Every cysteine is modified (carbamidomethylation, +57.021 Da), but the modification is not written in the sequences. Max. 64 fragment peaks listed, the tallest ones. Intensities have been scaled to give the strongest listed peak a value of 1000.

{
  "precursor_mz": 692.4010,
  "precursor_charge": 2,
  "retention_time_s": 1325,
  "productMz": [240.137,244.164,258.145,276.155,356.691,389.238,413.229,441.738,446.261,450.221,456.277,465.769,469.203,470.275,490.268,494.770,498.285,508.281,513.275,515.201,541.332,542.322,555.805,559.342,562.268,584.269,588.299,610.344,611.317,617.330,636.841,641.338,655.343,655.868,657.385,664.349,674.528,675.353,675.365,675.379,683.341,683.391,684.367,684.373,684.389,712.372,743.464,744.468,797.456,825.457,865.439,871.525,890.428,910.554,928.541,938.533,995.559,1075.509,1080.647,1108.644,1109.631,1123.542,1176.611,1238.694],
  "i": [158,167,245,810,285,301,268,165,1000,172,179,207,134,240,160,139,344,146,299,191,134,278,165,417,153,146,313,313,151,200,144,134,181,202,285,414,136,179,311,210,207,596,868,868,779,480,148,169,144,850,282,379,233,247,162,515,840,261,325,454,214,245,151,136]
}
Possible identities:
  VRQEQALLGIEK (likely)
  VRQEQAIIGIEK (unlikely)
Leucine and isoleucine cannot be told apart here.
Observed mass: 1382.787 Da
Peak identities for the leading candidate: {"258.145": "y2-H2O", "276.155": "y2", "356.691": "b6²⁺", "389.238": "y3", "413.229": "b7²⁺", "446.261": "y4", "498.285": "b9²⁺", "513.275": "b4", "541.332": "y5-H2O", "542.322": "y5-NH3", "555.805": "y10-H2O²⁺", "559.342": "y5", "610.344": "b11-H2O²⁺", "641.338": "b5", "683.391": "precursor-H2O²⁺", "684.373": "a6", "712.372": "b6", "743.464": "y7", "797.456": "a7", "825.457": "b7", "871.525": "y8", "938.533": "b8", "995.559": "b9", "1080.647": "a10", "1108.644": "b10"}

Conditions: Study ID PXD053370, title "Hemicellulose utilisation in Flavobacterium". Sample source (organism): Flavobacterium sp. F52. Conditions of this sample: strain: DSM2064 (UW101); material: whole cells; medium: minimal A medium with xyloglucan. Cleaved with trypsin. Data were collected on Orbitrap Fusion.